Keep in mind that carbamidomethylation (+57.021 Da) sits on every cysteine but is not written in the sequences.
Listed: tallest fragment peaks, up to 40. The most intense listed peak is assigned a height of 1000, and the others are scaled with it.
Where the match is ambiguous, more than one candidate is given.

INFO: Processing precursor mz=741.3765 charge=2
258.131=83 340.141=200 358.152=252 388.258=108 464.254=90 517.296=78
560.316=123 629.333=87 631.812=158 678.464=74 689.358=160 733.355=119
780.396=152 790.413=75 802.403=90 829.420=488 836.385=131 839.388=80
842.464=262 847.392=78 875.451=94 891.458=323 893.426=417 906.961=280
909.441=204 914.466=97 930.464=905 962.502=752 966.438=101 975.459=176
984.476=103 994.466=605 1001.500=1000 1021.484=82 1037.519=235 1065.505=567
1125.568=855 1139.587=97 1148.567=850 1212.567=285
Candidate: GLVFATGM[Oxidation]ETQVGR (0.99)
Molecular formula: C63H104N18O21S
Precursor error: +2.7 ppm
Matched intensity: 51%
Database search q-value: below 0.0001
Source protein: P-type sodium-transporting ATPase4 (ATP4, B9QMJ0)
Residues: 381-394
Measured neutral mass: 1480.738 Da
Annotated peaks:
560.316	y5
689.358	y6
836.385	y7
893.426	y8
994.466	y9
1065.505	y10
1212.567	y11
829.420	y8-CH4SO
930.464	y9-CH4SO
1001.500	y10-CH4SO
1148.567	y11-CH4SO

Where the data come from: Species listed for the study: Homo sapiens and Toxoplasma gondii RH. Sample details: strain: RH AP2XII-1 mAID / AP2XI-2 mAID; material: infected human foreskin fibroblast cells; genotype: AP2XII-1 and AP2XI-2 conditional double knockdown (auxin-inducible degron); treatment: indole-3-acetic acid (AP2 depletion); time: 48 h; medium: DMEM with 10% fetal bovine serum. Protease: trypsin. Spectrometer: Q Exactive HF.